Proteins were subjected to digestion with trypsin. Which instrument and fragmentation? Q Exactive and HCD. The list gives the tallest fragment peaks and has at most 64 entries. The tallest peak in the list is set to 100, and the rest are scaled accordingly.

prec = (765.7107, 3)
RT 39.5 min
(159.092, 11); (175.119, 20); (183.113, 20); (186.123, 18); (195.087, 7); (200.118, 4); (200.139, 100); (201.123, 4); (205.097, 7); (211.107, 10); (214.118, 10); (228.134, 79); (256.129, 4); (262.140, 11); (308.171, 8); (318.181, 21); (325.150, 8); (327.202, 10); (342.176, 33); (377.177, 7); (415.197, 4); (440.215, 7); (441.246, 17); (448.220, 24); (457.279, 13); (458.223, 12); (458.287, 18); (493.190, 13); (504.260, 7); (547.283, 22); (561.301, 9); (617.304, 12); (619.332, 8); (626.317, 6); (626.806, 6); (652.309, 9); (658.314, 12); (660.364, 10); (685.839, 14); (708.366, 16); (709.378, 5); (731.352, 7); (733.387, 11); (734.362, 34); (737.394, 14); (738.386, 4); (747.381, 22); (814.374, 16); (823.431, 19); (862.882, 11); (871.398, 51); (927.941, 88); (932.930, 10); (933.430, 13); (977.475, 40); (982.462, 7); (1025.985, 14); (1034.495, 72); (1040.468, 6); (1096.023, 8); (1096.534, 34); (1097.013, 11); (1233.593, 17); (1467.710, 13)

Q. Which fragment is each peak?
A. 175.119 [y1 +R]; 377.177 [y3 +SD]; 547.283 [y5 +GI]; 660.364 [y6 +I]; 823.431 [y7 +Y]; 1096.534 [y9 +C[Carbamidomethyl]I]; 1233.593 [y10 +H]; 617.304 [y10(2+)]; 685.839 [y11(2+) +H]; 1467.710 [y12 +P]; 734.362 [y12(2+)]; 814.374 [y13(2+) +C[Carbamidomethyl]]; 871.398 [y14(2+) +N]; 927.941 [y15(2+) +L]; 977.475 [y16(2+) +V]; 1034.495 [y17(2+) +N]; 228.134 [b2 +NL]; 342.176 [b3 +N]; 441.246 [b4 +V]; 862.882 [y14-17(2+)]; 1025.985 [y17-17(2+)]; 211.107 [b2-17]; 325.150 [b3-17]; 200.139 [a2]; 183.113 [int(IS-18)]; 186.123 [int(NV-28)]; 201.123 [int(IS)]; 214.118 [int(NV)]; 327.202 [int(LNV)]

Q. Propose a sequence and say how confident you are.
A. NLNVLNC[Carbamidomethyl]PHHC[Carbamidomethyl]IYIGISDR [very strong]